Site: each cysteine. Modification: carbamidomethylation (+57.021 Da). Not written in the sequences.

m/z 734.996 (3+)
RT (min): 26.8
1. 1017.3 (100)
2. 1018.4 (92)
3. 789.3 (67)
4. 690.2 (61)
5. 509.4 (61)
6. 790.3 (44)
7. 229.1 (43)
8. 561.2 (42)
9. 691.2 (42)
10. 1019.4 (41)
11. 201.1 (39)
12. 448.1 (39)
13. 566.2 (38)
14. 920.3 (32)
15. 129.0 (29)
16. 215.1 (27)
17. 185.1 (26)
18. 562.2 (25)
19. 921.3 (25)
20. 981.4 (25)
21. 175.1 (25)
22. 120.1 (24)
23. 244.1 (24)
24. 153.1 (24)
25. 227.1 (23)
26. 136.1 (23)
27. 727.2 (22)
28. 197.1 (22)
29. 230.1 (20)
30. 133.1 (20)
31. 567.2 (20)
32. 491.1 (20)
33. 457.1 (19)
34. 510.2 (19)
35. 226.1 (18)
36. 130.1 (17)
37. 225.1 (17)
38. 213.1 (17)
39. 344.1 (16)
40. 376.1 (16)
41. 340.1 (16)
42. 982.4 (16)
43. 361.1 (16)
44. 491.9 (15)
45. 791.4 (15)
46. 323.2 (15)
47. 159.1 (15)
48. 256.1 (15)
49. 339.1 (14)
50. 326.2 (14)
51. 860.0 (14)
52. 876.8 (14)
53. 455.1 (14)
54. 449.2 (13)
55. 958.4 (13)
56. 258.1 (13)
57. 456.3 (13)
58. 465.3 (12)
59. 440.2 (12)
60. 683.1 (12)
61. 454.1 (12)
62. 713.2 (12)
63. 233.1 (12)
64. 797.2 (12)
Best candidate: ELNDNNNDQEPMVELSWR
Est. probability: 99%
Chemical formula: C91H139N27O35S
Intensity explained: 39%
Protein match: Smrter, isoform G (Smr, M9PGZ8)
Organism: Drosophila melanogaster
Neutral mass: 2201.966 Da
Order not fixed by the main ion series: E1-L2, N3-E10
Fragment assignments: Imm-W 159.1; y1 175.1; a2 215.1; b3-H2O 339.1; y2-NH3 344.1; y2 361.1; y3 448.1; y3 isotope 449.2; b4-H2O 454.1; y8++ 509.4; y4 561.2; b6-NH3 683.1; y5 690.2; y6 789.3; y6 isotope 790.3; b7-NH3 797.2; y7 920.3; y16++ 981.4; y8 1017.3

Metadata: Species in the dataset: Drosophila melanogaster and Homo sapiens. Sample details: strain: S2. The digest was prepared with trypsin. Instrument | Orbitrap Fusion. The fragment scans are low resolution (about ±0.5 m/z).